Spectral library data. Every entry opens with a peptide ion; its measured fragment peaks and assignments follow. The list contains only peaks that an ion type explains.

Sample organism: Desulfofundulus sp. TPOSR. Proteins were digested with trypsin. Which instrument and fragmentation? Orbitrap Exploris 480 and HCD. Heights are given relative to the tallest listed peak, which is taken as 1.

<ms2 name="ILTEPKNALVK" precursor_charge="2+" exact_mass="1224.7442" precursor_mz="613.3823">
<mzs>102.056 129.103 130.087 147.113 199.181 203.104 227.104 227.176 231.099 246.182 310.215 328.226 385.252 439.255 440.766 490.790 500.298 524.322 547.833 548.327 556.841 604.371 623.392 769.496 867.499 898.545 980.586 999.588 1079.648 1112.665</mzs>
<intensities>0.061 0.360 0.158 0.399 0.734 0.078 0.073 0.415 0.108 0.192 0.081 0.131 0.239 0.067 0.117 0.310 0.587 0.227 0.070 0.084 0.426 0.119 0.342 1.000 0.170 0.175 0.235 0.879 0.090 0.099</intensities>
<assignment>"imm(E)" "y1-H2O+" "y1-NH3+" "y1+" "a2+" "internal TE-CO" "internal EP" "b2+" "internal TE" "y2+" "b3-H2O+" "b3+" "y7++" "b4-H2O+" "y8-H2O++" "b9++" "y9++" "internal PKNAL" "y10-H2O++" "y10-NH3++" "y10++" "precursor-H2O++" "internal PKNALV" "y7+" "b8+" "y8+" "b9+" "y9+" "b10+" "y10+"</assignment>
</ms2>
Confidence in the match: confident, 99%

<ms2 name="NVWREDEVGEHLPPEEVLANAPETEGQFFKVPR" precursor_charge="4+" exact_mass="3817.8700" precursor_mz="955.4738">
<mzs>110.072 227.103 272.173 371.242 489.784 552.268 604.829 646.407 676.307 717.875 732.850 753.395 781.387 785.743 793.471 795.727 796.059 800.372 810.416 951.229 951.484 958.948 978.560 1008.480 1065.030 1100.554 1107.595 1129.583 1157.571 1158.070 1169.605 1178.109 1193.083 1208.662 1214.552 1351.596 1434.748 1464.701 1505.789</mzs>
<intensities>0.269 0.059 0.185 0.103 0.075 0.070 0.081 0.088 1.000 0.382 0.673 0.112 0.074 0.980 0.079 0.056 0.115 0.059 0.056 0.113 0.108 0.259 0.148 0.391 0.118 0.127 0.067 0.163 0.108 0.179 0.072 0.983 0.211 0.079 0.262 0.076 0.311 0.461 0.052</intensities>
<assignment>"imm(H)" "internal PE" "y2+" "y3+" "y8++" "internal PPEEV" "y10++" "y5+" "b11++" "y12++" "b12++" "y13++" "b13++" "y21+++" "y6+" "b21+++" "b21+++ isotope" "b6+" "y14++" "precursor-NH3++++" "precursor-NH3++++ isotope" "b16++" "y8+" "b17++" "b18++" "b19++" "y9+" "y20++" "b20++" "b20++ isotope" "y21-NH3++" "y21++" "b21++" "y10+" "b10+" "b11+" "y12+" "b12+" "y13+"</assignment>
</ms2>
Confidence in the match: probable, 90%

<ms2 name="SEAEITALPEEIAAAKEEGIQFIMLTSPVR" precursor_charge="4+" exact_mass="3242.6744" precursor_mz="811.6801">
<mzs>101.072 104.053 120.081 173.093 175.120 189.088 201.088 217.082 227.104 268.168 286.180 288.120 314.171 356.147 371.240 417.163 458.275 469.235 502.253 530.245 540.267 559.322 587.329 611.308 613.292 631.298 672.409 684.328 702.335 797.407 803.448 815.417 916.528 945.521 981.029 1045.576 1063.609 1191.649 1206.643 1215.158</mzs>
<intensities>0.136 0.064 0.355 0.078 0.069 0.126 0.138 0.322 0.070 0.050 0.059 0.195 0.053 0.152 0.195 0.343 0.452 0.083 0.072 0.117 0.090 0.798 0.053 0.098 0.064 0.067 0.681 0.199 0.156 0.095 1.000 0.252 0.230 0.060 0.105 0.051 0.212 0.070 0.052 0.194</intensities>
<assignment>"imm(Q)" "imm(M)" "imm(F)" "internal TA" "y1+" "a2+" "internal EA" "b2+" "internal PE" "internal ITA-H2O" "internal ITA" "b3+" "internal AEI" "internal PEE" "y3+" "b4+" "y4+" "internal LPEE" "a5+" "b5+" "internal PEEIA" "y5+" "y10-H2O++" "internal PEEIAA" "b6-H2O+" "b6+" "y6+" "b7-H2O+" "b7+" "b8-H2O+" "y7+" "b8+" "y8+" "y17++" "y18++" "y9-H2O+" "y9+" "y10+" "y22-NH3++" "y22++"</assignment>
</ms2>
Confidence in the match: confident, 99%

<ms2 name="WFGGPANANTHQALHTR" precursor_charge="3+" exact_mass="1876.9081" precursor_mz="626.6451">
<mzs>110.072 120.081 159.092 175.120 276.168 306.161 334.156 413.228 526.310 574.800 597.345 620.968 631.824 667.349 706.871 707.358 715.867 725.406 735.870 744.379 763.888 764.377 772.890 837.909 846.427 862.473 963.519 1077.562 1148.589</mzs>
<intensities>0.077 0.091 0.591 0.339 0.104 0.521 0.112 0.148 0.110 0.095 0.147 0.232 0.163 0.084 0.057 0.070 0.321 0.173 0.106 0.308 0.077 0.316 1.000 0.149 0.449 0.159 0.179 0.188 0.104</intensities>
<assignment>"imm(H)" "imm(F)" "imm(W)" "y1+" "y2+" "a2+" "b2+" "y3+" "y4+" "y10++" "y5+" "precursor-NH3+++" "y11++" "y12++" "y13-H2O++" "y13-NH3++" "y13++" "y6+" "y14-NH3++" "y14++" "y15-H2O++" "y15-NH3++" "y15++" "y16-NH3++" "y16++" "y7+" "y8+" "y9+" "y10+"</assignment>
</ms2>
Confidence in the match: confident, 99%